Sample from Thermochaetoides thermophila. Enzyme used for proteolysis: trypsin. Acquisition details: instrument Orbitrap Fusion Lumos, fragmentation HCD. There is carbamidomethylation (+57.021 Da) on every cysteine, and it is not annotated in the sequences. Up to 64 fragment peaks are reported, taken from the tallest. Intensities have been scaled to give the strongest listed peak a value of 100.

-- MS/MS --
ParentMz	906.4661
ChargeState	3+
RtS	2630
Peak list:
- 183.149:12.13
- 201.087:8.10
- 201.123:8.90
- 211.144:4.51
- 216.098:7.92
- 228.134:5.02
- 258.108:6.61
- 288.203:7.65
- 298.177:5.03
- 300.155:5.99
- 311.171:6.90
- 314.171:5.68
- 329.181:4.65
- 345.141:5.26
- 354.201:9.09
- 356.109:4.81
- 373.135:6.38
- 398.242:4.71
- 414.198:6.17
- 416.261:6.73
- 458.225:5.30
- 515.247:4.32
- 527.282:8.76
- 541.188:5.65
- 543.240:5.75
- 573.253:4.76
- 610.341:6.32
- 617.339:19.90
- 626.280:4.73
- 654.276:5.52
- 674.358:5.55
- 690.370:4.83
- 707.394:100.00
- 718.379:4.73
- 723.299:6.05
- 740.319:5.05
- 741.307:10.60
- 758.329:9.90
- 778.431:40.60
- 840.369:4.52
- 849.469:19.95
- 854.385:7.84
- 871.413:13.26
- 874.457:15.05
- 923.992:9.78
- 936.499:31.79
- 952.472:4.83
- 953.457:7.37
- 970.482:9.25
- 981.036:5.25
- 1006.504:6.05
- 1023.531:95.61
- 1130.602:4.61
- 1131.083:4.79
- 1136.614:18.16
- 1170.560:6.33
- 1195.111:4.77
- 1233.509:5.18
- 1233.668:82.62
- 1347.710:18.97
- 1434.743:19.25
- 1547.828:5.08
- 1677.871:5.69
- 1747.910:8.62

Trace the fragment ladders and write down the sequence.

Since the precursor at m/z 906.4661 has charge 3+, its neutral mass is 2716.376 Da.

y ions in order from the C-terminus, measured from water plus a proton (19.018):
y2 288.203: +269.185 = possibly L/I + R (order not shown)
y3 416.261: +128.058 = Q
y5 610.341: +194.080 = possibly G + H (order not shown)
y6 707.394: +97.053 = P
y7 778.431: +71.037 = A
y8 849.469: +71.038 = A
y9 936.499: +87.030 = S
y10 1023.531: +87.032 = S
y11 1136.614: +113.083 = L/I
y12 1233.668: +97.054 = P
y13 1347.710: +114.042 = N
y14 1434.743: +87.033 = S
y15 1547.828: +113.085 = L/I
y17 1747.910: +200.082 = possibly A + E (order not shown)
Subtracting the last y ion from MH+: 969.47 = unidentified residues

We read the b series from the N-terminus, starting from a proton (1.007):
b2 201.123: +200.116 = possibly L/I + S, or T + V (order not shown)
b3 329.181: +128.058 = Q
b4 458.225: +129.044 = E
b5 573.253: +115.028 = D
b7 758.329: +185.076 = possibly A + N, or G + Q (order not shown)
b8 871.413: +113.084 = L/I
b9 970.482: +99.069 = V
b11 1170.560: +200.078 = possibly A + E (order not shown)

Together the steps give {200.116}QED{185.076}LV{200.078}LSNPLSSAAP{194.080}Q{269.185}, with each open stretch written as its mass. L = Leu or Ile.

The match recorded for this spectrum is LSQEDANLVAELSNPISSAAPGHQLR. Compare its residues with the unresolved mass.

LS accounts for the 200.116 gap (calc. 200.116).
AN accounts for the 185.076 gap (calc. 185.080).
AE accounts for the 200.078 gap (calc. 200.080).
GH accounts for the 194.080 gap (calc. 194.080).
LR accounts for the 269.185 gap (calc. 269.185).
The whole peptide comes to 2716.378 Da, against 2716.376 measured.

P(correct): 0.99
Annotated peaks:
mz,ion
183.149,internal PI-CO
201.087,internal AE
201.123,b2
211.144,internal PI
216.098,internal SQ
228.134,internal NL
258.108,internal QE
288.203,y2
298.177,internal PIS
300.155,internal VAE
311.171,b3-H2O
314.171,internal AEL
329.181,b3
345.141,internal SQE
354.201,y6^2
373.135,internal QED
398.242,internal ANLV
414.198,internal DANL
416.261,y3
458.225,b4
527.282,internal PISSAA
573.253,b5
610.341,y5
617.339,y12^2
626.280,b6-H2O
674.358,y13^2
690.370,y6-NH3
707.394,y6
740.319,b7-H2O
741.307,b7-NH3
758.329,b7
778.431,y7
849.469,y8
854.385,b8-NH3
871.413,b8
874.457,y17^2
923.992,y18^2
936.499,y9
952.472,b9-H2O
953.457,b9-NH3
970.482,b9
1006.504,y10-NH3
1023.531,y10
1136.614,y11
1170.560,b11
1195.111,y23^2
1233.668,y12
1347.710,y13
1434.743,y14
1547.828,y15
1747.910,y17